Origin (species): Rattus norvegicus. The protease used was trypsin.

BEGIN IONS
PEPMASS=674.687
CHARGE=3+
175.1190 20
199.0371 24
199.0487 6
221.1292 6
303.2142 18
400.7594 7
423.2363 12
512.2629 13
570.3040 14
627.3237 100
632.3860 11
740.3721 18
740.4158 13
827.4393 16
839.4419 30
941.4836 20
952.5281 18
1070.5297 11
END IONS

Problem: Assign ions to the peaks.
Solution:
y1	175.1190
y3	423.2363
b4	512.2629
y4	570.3040
y5	627.3237
b6	740.3721
y6	740.4158
y7	827.4393
b7	839.4419
y8	941.4836
b8	952.5281
y9	1070.5297

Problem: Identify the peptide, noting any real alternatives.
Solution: FVQHIDVLENSLGFTFR 0.99

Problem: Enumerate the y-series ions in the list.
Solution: y1, y3, y4, y5, y6, y7, y8 and y9.

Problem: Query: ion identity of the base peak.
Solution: Identity of m/z 627.3237: y5 - the last 5 residues (GFTFR), charge 1+.